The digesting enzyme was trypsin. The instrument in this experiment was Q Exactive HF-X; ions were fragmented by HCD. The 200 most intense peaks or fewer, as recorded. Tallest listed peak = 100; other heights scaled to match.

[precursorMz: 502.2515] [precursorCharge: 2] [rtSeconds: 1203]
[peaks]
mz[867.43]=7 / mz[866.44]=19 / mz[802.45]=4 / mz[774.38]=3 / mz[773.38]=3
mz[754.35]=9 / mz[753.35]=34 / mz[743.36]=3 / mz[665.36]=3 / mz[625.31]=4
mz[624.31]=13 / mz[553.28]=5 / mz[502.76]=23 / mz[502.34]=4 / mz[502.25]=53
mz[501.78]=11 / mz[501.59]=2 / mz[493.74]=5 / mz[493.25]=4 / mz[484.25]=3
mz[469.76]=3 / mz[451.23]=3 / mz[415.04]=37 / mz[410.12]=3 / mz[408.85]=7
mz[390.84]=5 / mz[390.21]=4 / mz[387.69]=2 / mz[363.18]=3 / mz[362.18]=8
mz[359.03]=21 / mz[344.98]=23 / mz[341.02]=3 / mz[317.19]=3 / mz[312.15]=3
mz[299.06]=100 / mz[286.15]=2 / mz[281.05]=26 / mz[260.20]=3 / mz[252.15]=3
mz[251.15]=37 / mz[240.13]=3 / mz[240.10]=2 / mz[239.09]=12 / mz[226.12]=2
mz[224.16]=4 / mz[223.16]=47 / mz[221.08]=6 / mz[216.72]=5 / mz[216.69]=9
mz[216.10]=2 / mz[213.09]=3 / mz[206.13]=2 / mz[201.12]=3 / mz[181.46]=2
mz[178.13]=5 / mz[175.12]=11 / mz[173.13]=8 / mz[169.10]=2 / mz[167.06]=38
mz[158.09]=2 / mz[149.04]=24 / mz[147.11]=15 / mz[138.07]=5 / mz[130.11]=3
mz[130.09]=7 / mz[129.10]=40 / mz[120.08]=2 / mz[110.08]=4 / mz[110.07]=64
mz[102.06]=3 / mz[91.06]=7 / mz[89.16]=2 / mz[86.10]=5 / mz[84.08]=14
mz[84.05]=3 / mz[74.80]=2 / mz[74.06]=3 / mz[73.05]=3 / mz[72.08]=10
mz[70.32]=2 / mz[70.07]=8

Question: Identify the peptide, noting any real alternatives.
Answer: HLEAYSQR
Estimated confidence: 0.99

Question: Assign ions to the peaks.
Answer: 84.05: imm(E-18); 86.10: imm(L/I); 102.06: imm(E); 110.07: imm(H); 158.09: y1-17; 175.12: y1; 223.16: a2; 224.16: a2 13C; 226.12: b4(2+); 251.15: b2; 252.15: b2 13C; 286.15: y2-17; 362.18: b3-18; 363.18: b3-18 13C; 390.21: y3; 451.23: b4; 493.25: precursor-18(2+); 493.74: precursor-17(2+); 502.25: precursor(2+); 502.76: precursor(2+) 13C; 553.28: y4; 624.31: y5; 625.31: y5 13C; 753.35: y6; 754.35: y6 13C; 866.44: y7; 867.43: y7 13C